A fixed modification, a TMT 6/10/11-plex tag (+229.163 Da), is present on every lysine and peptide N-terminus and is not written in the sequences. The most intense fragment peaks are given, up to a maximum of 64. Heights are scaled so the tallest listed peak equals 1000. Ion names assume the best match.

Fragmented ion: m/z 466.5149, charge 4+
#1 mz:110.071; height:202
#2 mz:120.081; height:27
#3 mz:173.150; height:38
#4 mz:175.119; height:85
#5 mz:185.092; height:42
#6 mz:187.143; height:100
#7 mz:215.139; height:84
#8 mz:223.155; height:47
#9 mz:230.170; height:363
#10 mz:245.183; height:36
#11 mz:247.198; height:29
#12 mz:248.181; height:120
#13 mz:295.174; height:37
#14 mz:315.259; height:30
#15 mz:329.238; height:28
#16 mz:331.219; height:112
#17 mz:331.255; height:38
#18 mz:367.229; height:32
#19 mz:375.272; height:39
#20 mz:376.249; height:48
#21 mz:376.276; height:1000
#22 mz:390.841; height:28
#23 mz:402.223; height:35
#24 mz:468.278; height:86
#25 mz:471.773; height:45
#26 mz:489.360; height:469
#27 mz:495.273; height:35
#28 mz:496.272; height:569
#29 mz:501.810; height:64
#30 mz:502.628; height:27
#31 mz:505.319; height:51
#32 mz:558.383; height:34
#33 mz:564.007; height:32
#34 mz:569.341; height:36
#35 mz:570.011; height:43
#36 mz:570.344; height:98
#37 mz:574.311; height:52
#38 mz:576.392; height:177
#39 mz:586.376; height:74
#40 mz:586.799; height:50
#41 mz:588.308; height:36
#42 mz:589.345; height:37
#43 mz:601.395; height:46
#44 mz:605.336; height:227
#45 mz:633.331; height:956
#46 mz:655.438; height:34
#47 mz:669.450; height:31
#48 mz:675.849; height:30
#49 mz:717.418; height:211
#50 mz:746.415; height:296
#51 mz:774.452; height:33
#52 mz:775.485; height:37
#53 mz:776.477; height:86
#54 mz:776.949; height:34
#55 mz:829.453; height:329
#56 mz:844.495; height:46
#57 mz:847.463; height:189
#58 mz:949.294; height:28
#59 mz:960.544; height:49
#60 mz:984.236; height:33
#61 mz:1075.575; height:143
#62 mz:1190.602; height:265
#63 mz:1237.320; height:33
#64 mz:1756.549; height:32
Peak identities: 376.276 (y1 +K), 489.360 (y2 +L), 245.183 (y2++), 576.392 (y3 +S), 496.272 (b2 +EH), 633.331 (b3 +H), 746.415 (b4 +I), 847.463 (b5 +T), 960.544 (b6 +I), 1075.575 (b7 +D), 1190.602 (b8 +D), 558.383 (y3-H2O), 655.438 (y4-H2O), 829.453 (b5-H2O), 471.773 (b6-H2O++), 586.799 (b8-H2O++), 331.219 (a1), 468.278 (a2), 605.336 (a3), 185.092 (internal PS), 187.143 (internal IT-CO), 215.139 (internal IT), 110.071 (immonium H), 230.170 (tag ion)
Putative peptide: EHHITIDDPSLK - high, 99%
Elemental formula: C77[13C]8H137N19[15N]2O25; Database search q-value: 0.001; Order taken from the database: E1-H2

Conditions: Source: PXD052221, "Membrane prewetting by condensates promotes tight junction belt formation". organism=Canis lupus familiaris. Proteins were proteolysed with trypsin. Analysis was carried out on Orbitrap Fusion Lumos.